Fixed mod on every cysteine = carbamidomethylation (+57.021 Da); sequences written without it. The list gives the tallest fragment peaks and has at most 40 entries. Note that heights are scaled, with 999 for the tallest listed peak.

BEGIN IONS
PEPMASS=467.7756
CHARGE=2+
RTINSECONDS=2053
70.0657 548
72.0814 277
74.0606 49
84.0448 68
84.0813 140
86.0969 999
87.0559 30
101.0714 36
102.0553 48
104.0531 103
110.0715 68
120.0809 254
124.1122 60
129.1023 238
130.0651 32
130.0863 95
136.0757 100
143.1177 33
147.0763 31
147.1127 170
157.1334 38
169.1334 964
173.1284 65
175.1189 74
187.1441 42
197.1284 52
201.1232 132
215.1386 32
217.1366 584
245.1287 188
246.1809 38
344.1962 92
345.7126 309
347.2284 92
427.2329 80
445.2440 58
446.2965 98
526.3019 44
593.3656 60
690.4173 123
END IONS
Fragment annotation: 147.1127 y1+ | 246.1809 y2+ | 347.2284 y3+ | 446.2965 y4+ | 593.3656 y5+ | 690.4173 y6+ | 345.7126 y6++ | 245.1287 b2+ | 129.1023 y1-H2O+ | 130.0863 y1-NH3+ | 215.1386 y4-NH3++ | 217.1366 a2+ | 173.1284 int(VT-CO) | 201.1232 int(VT) | 344.1962 int(PFV) | 445.2440 int(PFVT) | 70.0657 imm(P) | 72.0814 imm(V) | 74.0606 imm(T) | 84.0813 imm(K-NH3) | 86.0969 imm(L/I) | 104.0531 imm(M) | 120.0809 imm(F)
Match: LMPFVTVK
Match confidence: 0.99
Competing matches: none in contention
Modified residues: none
Elemental formula: C45H75N9O10S
Calculated monoisotopic mass: 933.5358 Da
Precursor mass error: +0.9 ppm
Intensity explained: 72%
From protein: PilZ domain-containing protein (VSAL_II0596, B6ERL7)
Protein positions: 28-35
Taxon: Aliivibrio salmonicida

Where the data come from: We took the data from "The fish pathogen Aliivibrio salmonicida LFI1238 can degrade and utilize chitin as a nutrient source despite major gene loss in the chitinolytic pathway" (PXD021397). Sample source (organism): Aliivibrio salmonicida LFI1238. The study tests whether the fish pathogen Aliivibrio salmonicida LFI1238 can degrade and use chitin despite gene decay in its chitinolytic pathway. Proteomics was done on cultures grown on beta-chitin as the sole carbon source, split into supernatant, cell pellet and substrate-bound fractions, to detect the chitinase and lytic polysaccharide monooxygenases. Cultures in minimal medium with 1% beta-chitin harvested at mid-exponential phase; supernatant, pellet and chitin-bound fractions; BugBuster lysis, TCA precipitation, short SDS-gel cleanup, in-gel trypsin digestion, C18 ZipTip; label-free LC-MS/MS on Q Exactive. Conditions of this sample: strain: LFI1238; medium: minimal medium with 1% beta-chitin as sole carbon source; time: mid-exponential phase. The peptides come from proteins digested with trypsin. MS2 spectra: HCD, acquired on Q Exactive.